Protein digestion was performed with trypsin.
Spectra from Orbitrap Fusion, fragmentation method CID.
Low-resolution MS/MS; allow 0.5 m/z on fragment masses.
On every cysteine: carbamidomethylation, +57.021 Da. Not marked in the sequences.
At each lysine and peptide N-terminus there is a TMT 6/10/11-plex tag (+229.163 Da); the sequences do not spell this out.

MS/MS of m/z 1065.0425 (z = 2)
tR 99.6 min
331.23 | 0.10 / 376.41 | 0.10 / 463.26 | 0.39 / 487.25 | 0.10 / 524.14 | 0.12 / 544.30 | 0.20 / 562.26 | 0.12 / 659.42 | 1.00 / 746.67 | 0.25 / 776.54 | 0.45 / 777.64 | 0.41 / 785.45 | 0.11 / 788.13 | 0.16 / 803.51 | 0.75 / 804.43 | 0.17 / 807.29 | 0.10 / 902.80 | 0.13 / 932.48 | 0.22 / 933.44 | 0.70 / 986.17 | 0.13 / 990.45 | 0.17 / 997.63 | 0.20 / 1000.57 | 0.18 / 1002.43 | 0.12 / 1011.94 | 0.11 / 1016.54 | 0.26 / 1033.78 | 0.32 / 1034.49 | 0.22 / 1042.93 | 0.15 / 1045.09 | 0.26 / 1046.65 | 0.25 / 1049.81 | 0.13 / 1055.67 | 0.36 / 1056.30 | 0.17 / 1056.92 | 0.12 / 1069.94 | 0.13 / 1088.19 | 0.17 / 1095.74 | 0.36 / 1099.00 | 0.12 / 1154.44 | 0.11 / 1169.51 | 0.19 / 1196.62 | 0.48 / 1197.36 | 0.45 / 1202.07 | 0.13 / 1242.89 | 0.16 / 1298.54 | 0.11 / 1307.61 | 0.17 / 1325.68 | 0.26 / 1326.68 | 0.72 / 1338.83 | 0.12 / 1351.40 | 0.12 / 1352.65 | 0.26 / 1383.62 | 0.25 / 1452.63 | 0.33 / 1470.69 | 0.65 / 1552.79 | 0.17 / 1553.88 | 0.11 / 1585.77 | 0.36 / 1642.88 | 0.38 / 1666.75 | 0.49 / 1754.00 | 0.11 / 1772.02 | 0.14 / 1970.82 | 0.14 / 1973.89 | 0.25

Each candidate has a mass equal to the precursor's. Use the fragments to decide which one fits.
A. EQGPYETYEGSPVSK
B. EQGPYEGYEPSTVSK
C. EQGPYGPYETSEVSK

Pick A, EQGPYETYEGSPVSK. b and y ions matched: 22 for A, 14 for B and 12 for C.

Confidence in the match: 99%
Labelled peaks: 659.42 y4; 803.51 y6; 1326.68 b9; 933.44 b6; 1470.69 b11; 1666.75 b13; 1196.62 y9; 463.26 y2; 1642.88 y13; 1585.77 y12; 1055.67 parent-H2O²⁺; 1095.74 y8; 1452.63 b11-H2O; 1325.68 y10; 1016.54 b7-H2O; 1383.62 b10; 932.48 y7; 1034.49 b7; 544.30 b3; 804.43 b5; 1307.61 y10-H2O; 562.26 y3; 785.45 y6-H2O; 487.25 b2; 376.41 y1; 331.23 a1